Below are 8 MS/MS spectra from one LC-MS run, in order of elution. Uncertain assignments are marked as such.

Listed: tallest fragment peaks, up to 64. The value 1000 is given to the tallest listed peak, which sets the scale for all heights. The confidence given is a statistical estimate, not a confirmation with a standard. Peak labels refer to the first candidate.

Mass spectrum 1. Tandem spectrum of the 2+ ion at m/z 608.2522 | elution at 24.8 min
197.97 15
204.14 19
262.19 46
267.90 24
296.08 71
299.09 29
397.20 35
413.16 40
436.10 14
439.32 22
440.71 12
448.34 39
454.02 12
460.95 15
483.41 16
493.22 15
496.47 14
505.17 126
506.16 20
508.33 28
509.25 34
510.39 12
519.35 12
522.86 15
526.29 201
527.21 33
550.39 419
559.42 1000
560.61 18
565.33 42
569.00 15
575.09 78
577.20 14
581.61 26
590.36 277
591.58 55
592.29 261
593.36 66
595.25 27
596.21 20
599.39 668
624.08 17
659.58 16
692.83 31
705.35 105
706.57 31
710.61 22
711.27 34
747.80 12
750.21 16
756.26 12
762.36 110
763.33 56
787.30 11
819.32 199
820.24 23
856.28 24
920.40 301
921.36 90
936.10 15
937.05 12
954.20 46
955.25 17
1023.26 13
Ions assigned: 262.19 y2 +SR; 448.34 y4 +GE; 505.17 y5 +G; 592.29 y6 +S; 705.35 y7 +L; 762.36 y8 +G; 819.32 y9 +G; 920.40 y10 +T; 296.08 b3 +S[+79.9663]GA; 397.20 b4 +T; 711.27 b8; 299.09 b4-H3PO4; 413.16 b6-H3PO4; 526.29 b7-H3PO4; 856.28 b11-H3PO4; 559.42 precursor-H3PO4++; 599.39 precursor-H2O++; 506.16 y5 iso1; 527.21 b7-H3PO4 iso1; 593.36 y6 iso1; 763.33 y8 iso1; 820.24 y9 iso1; 921.36 y10 iso1
Leading candidate: S[+79.9663]GATGGLSGGESR - 0.99
Modified residues: phosphorylation on S1
Precursor error: -2.5 ppm
Backbone bonds with an ion: 8 of 12
Precursor neutral mass: 1214.490 Da

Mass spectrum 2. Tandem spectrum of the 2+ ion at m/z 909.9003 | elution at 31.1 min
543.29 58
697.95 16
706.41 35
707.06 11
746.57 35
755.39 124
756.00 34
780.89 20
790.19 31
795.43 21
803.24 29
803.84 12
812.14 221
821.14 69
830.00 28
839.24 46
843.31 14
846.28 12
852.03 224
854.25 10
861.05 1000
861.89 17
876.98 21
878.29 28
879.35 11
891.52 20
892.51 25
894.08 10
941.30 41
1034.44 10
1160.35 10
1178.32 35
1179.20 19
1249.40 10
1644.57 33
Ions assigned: 543.29 y5; 878.29 y8 +PAS[+79.9663]; 755.39 y13++; 839.24 y14++ +S[+79.9663]; 941.30 b8; 1644.57 b15; 706.41 y13-H3PO4++; 830.00 y14-H2O++; 843.31 b8-H3PO4; 1178.32 b11-H3PO4; 861.05 precursor-H3PO4++; 879.35 y8 iso1; 1179.20 b11-H3PO4 iso1
Leading candidate: AAS[+79.9663]PYSQRPAS[+79.9663]PTAVR - 0.95
Modified residues: phosphorylation on S3 and phosphorylation on S11
Precursor error: -0.1 ppm
Backbone bonds with an ion: 5 of 15
Precursor neutral mass: 1817.786 Da

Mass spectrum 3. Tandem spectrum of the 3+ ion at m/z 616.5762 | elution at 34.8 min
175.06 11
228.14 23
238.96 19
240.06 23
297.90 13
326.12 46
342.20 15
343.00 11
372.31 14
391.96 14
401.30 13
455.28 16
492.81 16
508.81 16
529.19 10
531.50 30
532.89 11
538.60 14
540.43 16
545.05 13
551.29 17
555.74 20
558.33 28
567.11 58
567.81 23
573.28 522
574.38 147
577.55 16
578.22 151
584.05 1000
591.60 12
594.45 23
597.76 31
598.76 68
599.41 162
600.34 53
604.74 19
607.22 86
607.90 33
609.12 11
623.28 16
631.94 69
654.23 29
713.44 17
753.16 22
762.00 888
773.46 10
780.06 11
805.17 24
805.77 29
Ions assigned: 567.11 y4; 654.23 y5 +S; 631.94 y10++; 762.00 y12++ +PY; 326.12 b3 +S[+79.9663]AS; 597.76 b10++; 228.14 b3-H3PO4; 584.05 precursor-H3PO4+++
Leading candidate: S[+79.9663]ASPYPTHC[+57.0215]LSS[+79.9663]PQR - 0.65; else SAS[+79.9663]PYPTHC[+57.0215]LSS[+79.9663]PQR - 0.25
Precursor neutral mass: 1846.707 Da

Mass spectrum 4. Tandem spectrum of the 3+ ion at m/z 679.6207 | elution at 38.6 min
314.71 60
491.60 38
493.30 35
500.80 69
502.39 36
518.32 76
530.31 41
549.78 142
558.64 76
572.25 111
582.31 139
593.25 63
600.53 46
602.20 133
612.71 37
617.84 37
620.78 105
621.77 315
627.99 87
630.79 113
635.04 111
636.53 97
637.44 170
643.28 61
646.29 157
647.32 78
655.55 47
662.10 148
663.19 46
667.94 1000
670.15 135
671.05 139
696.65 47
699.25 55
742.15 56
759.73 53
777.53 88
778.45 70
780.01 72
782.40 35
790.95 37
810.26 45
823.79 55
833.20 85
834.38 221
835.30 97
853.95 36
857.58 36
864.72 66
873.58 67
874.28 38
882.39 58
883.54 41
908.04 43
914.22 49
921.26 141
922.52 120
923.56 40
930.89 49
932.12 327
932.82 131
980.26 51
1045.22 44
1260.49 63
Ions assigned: 518.32 y4; 646.29 y5 +Q; 777.53 y6 +M; 834.38 y7 +G; 921.26 y8 +S; 655.55 y12++; 602.20 b12++; 1260.49 b13 +G; 630.79 b13++; 882.39 b17++; 932.12 b18++ +V; 549.78 b11-H2O++; 621.77 b13-H2O++; 833.20 b17-H3PO4++; 835.30 y7 iso1
Leading candidate: S[+79.9663]ATLSSTESTASGMQDEVR - 0.40; else SATLS[+79.9663]STESTASGMQDEVR - 0.20; else SAT[+79.9663]LSSTESTASGMQDEVR - 0.10; else SATLSS[+79.9663]TESTASGMQDEVR - 0.10
Precursor neutral mass: 2035.840 Da

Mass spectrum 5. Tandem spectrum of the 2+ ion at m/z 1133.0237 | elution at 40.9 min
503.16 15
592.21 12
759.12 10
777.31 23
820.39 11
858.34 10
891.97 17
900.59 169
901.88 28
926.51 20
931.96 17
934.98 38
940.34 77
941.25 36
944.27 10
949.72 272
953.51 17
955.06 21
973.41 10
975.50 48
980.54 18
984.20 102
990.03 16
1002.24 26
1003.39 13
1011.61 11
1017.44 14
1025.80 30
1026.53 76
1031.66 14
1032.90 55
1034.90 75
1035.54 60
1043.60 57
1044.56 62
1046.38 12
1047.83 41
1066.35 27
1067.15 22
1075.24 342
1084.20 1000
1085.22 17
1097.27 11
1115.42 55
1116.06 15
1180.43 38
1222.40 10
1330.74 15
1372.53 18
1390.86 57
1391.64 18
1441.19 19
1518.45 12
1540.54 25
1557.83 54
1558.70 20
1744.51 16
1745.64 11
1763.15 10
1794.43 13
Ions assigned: 1043.60 y10; 1390.86 y13 +PIH; 1557.83 y14 +S[+79.9663]; 949.72 y18++; 1032.90 y19++ +S[+79.9663]; 1026.53 y10-NH3; 900.59 y18-H3PO4++; 984.20 y19-H3PO4++; 777.31 b8-H3PO4; 1084.20 precursor-H3PO4++
Leading candidate: TVS[+79.9663]PGSVS[+79.9663]PIHGQGQAVENLK - 0.55; else TVSPGS[+79.9663]VS[+79.9663]PIHGQGQAVENLK - 0.40
Precursor neutral mass: 2264.033 Da

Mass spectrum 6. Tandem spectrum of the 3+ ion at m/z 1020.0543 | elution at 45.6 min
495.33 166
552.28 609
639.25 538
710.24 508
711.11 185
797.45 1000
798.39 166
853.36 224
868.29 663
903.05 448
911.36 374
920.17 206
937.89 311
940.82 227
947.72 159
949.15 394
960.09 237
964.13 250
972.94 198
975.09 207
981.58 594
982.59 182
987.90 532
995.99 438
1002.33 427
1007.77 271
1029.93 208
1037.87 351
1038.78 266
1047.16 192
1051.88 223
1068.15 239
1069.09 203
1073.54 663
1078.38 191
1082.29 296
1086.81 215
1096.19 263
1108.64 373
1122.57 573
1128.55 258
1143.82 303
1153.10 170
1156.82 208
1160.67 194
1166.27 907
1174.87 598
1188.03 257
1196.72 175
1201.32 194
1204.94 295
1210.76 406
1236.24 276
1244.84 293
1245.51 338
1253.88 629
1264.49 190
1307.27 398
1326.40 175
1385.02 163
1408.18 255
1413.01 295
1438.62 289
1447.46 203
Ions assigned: 495.33 y5; 552.28 y6 +G; 639.25 y7 +S; 710.24 y8 +A; 797.45 y9 +S; 981.58 y11 +LA; 1307.27 y25++; 995.99 b17++; 1096.19 b19++ +SL; 1174.87 b21++ +AS; 1210.76 b22++ +A; 1253.88 b23++ +S; 1413.01 b27++; 1128.55 y22-H2O++; 1047.16 b19-H3PO4++; 1086.81 b19-H2O++; 1082.29 b20-H3PO4++; 1204.94 b23-H3PO4++; 1447.46 b28-H2O++; 868.29 y10 or y18++; 960.09 y20-H3PO4++ or b16++; 711.11 y8 iso1; 798.39 y9 iso1; 982.59 y11 iso1
Leading candidate: DSQDTS[+79.9663]AEQS[+79.9663]DHDDEVASLASASGGFGSK - 0.30; else DS[+79.9663]QDTSAEQS[+79.9663]DHDDEVASLASASGGFGSK - 0.20; else DSQDT[+79.9663]SAEQS[+79.9663]DHDDEVASLASASGGFGSK - 0.15; else DS[+79.9663]QDTS[+79.9663]AEQSDHDDEVASLASASGGFGSK - 0.10
Precursor neutral mass: 3057.141 Da

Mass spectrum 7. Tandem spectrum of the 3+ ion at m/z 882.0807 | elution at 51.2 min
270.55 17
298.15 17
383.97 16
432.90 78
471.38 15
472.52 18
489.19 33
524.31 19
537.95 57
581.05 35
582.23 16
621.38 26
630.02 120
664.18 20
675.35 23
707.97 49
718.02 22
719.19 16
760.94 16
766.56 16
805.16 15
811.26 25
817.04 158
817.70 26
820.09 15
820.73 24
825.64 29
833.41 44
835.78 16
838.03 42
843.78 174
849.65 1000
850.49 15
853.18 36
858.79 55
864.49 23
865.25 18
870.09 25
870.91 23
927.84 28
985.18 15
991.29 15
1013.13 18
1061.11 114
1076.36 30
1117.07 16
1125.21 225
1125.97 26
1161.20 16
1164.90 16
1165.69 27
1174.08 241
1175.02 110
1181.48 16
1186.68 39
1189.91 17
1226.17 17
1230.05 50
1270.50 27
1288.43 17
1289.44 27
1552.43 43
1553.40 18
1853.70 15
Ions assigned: 864.49 y7; 432.90 y7++; 537.95 y9++ +PL; 630.02 y11++ +PS; 870.09 y15++; 927.84 y16++ +D; 1061.11 y19++ +PGL; 707.97 y19+++; 1174.08 y21++ +PE; 621.38 b6; 581.05 y11-H3PO4++; 664.18 y12-H3PO4++; 1125.21 y21-H3PO4++; 1186.68 b23-H3PO4++; 849.65 precursor-H3PO4+++
Leading candidate: APEPEPGLDLSLS[+79.9663]PSPLPES[+79.9663]PKAR - 0.85; else APEPEPGLDLSLSPS[+79.9663]PLPES[+79.9663]PKAR - 0.10
Modified residues: phosphorylation on S13 and phosphorylation on S20
Precursor error: -1.2 ppm
Backbone bonds with an ion: 8 of 23
Precursor neutral mass: 2643.220 Da

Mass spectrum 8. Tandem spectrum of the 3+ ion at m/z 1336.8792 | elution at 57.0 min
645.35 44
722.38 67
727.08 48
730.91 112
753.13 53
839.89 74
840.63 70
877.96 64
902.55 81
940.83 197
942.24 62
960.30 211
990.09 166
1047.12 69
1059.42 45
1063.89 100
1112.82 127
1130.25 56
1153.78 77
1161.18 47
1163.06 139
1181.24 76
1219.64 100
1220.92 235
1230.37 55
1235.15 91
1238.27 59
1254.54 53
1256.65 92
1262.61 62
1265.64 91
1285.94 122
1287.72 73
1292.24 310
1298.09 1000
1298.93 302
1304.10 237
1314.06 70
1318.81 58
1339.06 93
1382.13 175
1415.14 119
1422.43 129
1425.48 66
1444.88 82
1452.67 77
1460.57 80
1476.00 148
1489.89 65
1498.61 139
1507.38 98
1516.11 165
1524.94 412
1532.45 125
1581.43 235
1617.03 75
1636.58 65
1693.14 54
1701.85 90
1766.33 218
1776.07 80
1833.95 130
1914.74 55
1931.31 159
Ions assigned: 902.55 y7; 1262.61 y10 +C[+57.0215]SL; 722.38 y11++ +T[+79.9663]; 990.09 y16++; 1112.82 y18++ +FV; 1220.92 y20++ +SE; 1524.94 y26++; 1581.43 y27++ +I; 960.30 b8; 1059.42 b19++; 1425.48 y11-H2O; 1460.57 y12-H3PO4; 730.91 y12-H3PO4++; 839.89 y14-H3PO4++; 940.83 y16-H3PO4++; 1382.13 y24-H3PO4++; 1516.11 y26-H2O++; 1701.85 y29-H2O++; 1766.33 y30-H2O++; 942.24 b8-H2O; 1914.74 b17-NH3; 1339.06 y23-NH3++ or y23-H2O++; 1422.43 y24-H2O++ or y24-NH3++
Leading candidate: SQEDEEEISTS[+79.9663]PGVSEFVSDAFDT[+79.9663]C[+57.0215]SLNQEDLRK - 0.55; else SQEDEEEISTS[+79.9663]PGVSEFVSDAFDTC[+57.0215]S[+79.9663]LNQEDLRK - 0.30
Precursor neutral mass: 4007.616 Da

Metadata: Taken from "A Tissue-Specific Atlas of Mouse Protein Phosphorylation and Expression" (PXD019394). Taxon: Mus musculus. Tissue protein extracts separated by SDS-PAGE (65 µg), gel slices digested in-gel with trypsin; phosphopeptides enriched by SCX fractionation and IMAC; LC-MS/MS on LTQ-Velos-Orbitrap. Recorded for this sample: run type: fraction series; material: testis; extract: phosphopeptides, SCX-IMAC enrichment; fraction: 4. Proteins were subjected to digestion with trypsin. Fragmentation method: CID. Low-resolution MS/MS; allow 0.5 m/z on fragment masses.